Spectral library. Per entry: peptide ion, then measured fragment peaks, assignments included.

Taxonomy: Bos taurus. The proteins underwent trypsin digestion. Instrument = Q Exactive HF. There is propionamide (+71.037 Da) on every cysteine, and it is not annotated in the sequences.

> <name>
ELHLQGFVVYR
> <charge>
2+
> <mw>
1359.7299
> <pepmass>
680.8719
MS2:
    868.466|100 y7
    981.548|84 y8
    559.808|76 y9^2
    380.192|74 b3
    171.149|71 int(VV-CO)
    110.071|71 immonium H
    740.407|59 y6
    362.181|50 b3-H2O
    251.150|42 int(LH)
    864.419|42
    199.144|40 int(VV)
    862.406|35
    671.866|33 precursor-H2O^2
    175.119|31 y1
    848.422|28
    223.155|21 int(LH-CO)
    399.223|17
    215.138|16 a2
    493.275|15 b4
    385.208|14
    136.076|13 immonium Y
    851.439|12 y7-NH3
    475.265|12 b4-H2O
    286.139|12
    1161.553|12
    957.476|11
    371.228|11
    409.217|11
    129.102|11
    1032.512|10
    120.081|10 immonium F
    437.250|10 y3
    1118.601|9 y9
    621.333|9 b5
    683.388|9 y5
    470.296|9
    1163.559|9
    338.181|9 y2
    229.118|9
    187.072|8
    300.155|8
    361.197|8
    201.123|8
    846.404|8
    197.129|8
    334.186|7
    551.296|7 y9-NH3^2
    267.206|7
    424.713|7
    138.066|7
    638.287|7
    321.154|7 y2-NH3
    663.357|7
    211.144|6
    536.315|6 y4
    432.711|6
    447.270|6
    183.148|6
    465.280|6 a4
    850.457|6
    603.325|6 b5-H2O
    747.340|6
    492.292|5 int(LHLQ)
    1034.523|5
//
Probability correct: 99%

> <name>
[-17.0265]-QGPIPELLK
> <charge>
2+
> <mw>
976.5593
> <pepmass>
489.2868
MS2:
    599.375|100 y5
    266.113|69 b3
    70.066|68 immonium P
    351.203|68 a4
    183.149|44
    340.186|31 int(IPE)
    227.103|16 int(PE)
    453.270|12 int(IPEL)
    300.191|11 y5^2
    147.113|8 y1
    373.281|8 y3
    238.118|7 a3
    86.097|6 immonium L/I
    425.273|5
    260.196|5 y2
    212.979|4
    129.102|4 y1-H2O
    183.076|4
    212.954|3
    502.321|3 y4
    199.108|3 int(PE-CO)
    244.092|3
    379.194|2 b4
    552.533|2
    283.139|2
    213.093|2
    70.061|2
    410.835|2
    149.837|2
    599.259|2
    84.081|2 immonium K-NH3
    143.697|2
    303.570|2
    98.821|2
    146.162|2
    200.985|1
    103.672|1
//
Probability correct: 99%

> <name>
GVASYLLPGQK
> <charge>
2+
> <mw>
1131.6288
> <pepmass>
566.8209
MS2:
    429.245|100 y4
    86.097|100 immonium L/I
    129.102|97 a2
    157.097|56 b2
    120.081|48
    873.478|42
    233.165|34
    147.113|23 y1
    542.333|22 y5
    136.075|19 immonium Y
    218.149|19
    655.409|18 y6
    366.221|16
    84.081|16 immonium K-NH3
    228.135|15 b3
    453.257|15 y8^2
    331.185|14
    818.477|14 y7
    175.120|13
    283.141|13 int(PGQ)
    349.196|13
    212.967|12
    786.454|12
    130.087|12 y1-NH3
    905.513|12 y8
    261.160|11
    183.114|11
    976.552|11 y9
    559.327|10
    201.124|10
    297.155|9 b4-H2O
    159.077|9 int(AS)
    472.291|7
    365.218|7
    84.045|7 immonium Q-NH3
    173.129|7
    200.141|7 a3
    548.328|7
    1020.545|7
    420.234|7
    102.056|6
    890.407|6
    435.227|6 int(ASYL)
    315.167|6 b4
    242.151|6
    197.129|6
    429.308|6
    223.108|6
    304.129|6
    304.163|6
    101.072|5 immonium Q
    346.176|5
    110.071|5
    251.106|5
    557.822|5 precursor-H2O^2
    131.118|5
    258.147|5 y2-NH3
    131.082|5 int(AS-CO)
    249.161|5
    550.084|4
    270.147|4
    129.113|4
    330.181|4
    226.118|4
//
Probability correct: 99%

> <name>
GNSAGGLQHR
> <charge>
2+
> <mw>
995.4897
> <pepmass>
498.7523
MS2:
    667.363|100 y6
    129.103|72
    84.081|61
    172.072|49 b2
    175.119|45 y1
    147.113|38
    241.094|36 b3-H2O
    738.402|30 y7
    413.221|28 y8^2
    334.188|27 y6^2
    253.093|26
    285.119|24
    610.345|22 y5
    481.229|22
    101.071|21 immonium Q
    825.430|20 y8
    240.133|20
    259.104|19 b3
    440.237|19 y3
    404.215|18 y8-H2O^2
    127.050|18
    312.177|17 y2
    155.046|17 b2-NH3
    353.181|17
    470.237|17 y9^2
    490.246|17 precursor-NH3^2
    369.702|15 y7^2
    110.071|14 immonium H
    86.097|14 immonium L/I
    212.963|13
    267.109|12
    242.077|11 b3-NH3
    258.145|11
    102.055|10
    352.162|10
    294.118|10
    240.098|9
    257.161|9
    312.130|9 b4-H2O
    130.086|8
    70.066|8
    72.081|8
    553.320|8 y4
    131.082|8 int(SA-CO)
    84.045|8 immonium Q-NH3
    129.066|8 int(AG)
    275.172|8
    224.067|8
    342.140|8
    650.331|7 y6-NH3
    225.123|7
    489.746|7 precursor-H2O^2
    481.737|7
    352.117|7
    112.087|7 immonium R-NH3
    186.087|7 int(AGG)
    295.106|7
    214.081|6
    159.076|6 int(SA)
    195.112|6
    482.259|6
    305.674|6 y5^2
    475.729|6
    480.259|5
//
Probability correct: 99%